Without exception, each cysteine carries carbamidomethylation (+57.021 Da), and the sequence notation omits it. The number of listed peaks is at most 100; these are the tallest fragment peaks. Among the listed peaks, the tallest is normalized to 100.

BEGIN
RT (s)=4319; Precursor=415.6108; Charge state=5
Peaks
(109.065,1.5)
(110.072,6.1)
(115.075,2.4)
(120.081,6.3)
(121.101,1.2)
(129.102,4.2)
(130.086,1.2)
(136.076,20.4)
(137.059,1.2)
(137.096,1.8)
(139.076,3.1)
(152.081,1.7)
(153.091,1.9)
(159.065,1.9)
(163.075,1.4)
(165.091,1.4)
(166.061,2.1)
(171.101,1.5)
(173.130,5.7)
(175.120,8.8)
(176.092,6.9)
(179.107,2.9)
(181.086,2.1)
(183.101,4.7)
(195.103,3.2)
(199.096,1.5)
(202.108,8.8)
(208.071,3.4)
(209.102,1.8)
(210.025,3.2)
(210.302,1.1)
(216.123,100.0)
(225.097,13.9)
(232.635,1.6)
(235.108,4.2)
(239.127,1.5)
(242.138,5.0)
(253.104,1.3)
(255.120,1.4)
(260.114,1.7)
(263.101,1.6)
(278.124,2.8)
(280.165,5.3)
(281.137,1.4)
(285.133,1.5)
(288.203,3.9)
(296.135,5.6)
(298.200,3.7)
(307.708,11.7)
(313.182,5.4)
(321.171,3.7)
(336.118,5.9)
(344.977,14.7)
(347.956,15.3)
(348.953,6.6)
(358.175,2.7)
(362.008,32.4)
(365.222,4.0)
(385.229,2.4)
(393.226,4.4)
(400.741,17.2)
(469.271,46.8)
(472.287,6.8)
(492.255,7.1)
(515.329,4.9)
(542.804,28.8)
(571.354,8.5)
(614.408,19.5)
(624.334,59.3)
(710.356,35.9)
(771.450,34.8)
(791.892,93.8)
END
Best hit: ASHPVYGDYFHADLVARR, probability 99%
Mods: none
Calculated mass: 2073.0181 Da
Mass error: -0.2 ppm
Backbone bonds with an ion: 10 of 17
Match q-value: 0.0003
Source protein: DUF1365-domain-containing protein (CHLRE_06g269300v5, A0A2K3DN87)
Residues: 147-164
Protein's organism: Chlamydomonas reinhardtii
Identified fragments: y13++ (791.89); y10++ (624.33); y8++ (469.27); y12++ (710.36); y9++ (542.80); immonium Y (136.08); y5 (614.41); y7++ (400.74); int(SH) (225.10); y5++ (307.71); y1 (175.12); b5 (492.26); immonium F (120.08); immonium H (110.07); int(YGD) (336.12); b3 (296.14); y8+++ (313.18); y6++ (365.22); b3-H2O (278.12); y3-NH3 (385.23); int(HA) (209.10); int(FH) (285.13)

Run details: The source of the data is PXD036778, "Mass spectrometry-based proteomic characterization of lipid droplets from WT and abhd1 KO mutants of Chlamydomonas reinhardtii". The sample was sourced from Chlamydomonas reinhardtii. Recorded for this sample: material: isolated lipid droplets; treatment: nitrogen starvation; genotype: wild type. The protease used was trypsin. Spectra from Q Exactive HF.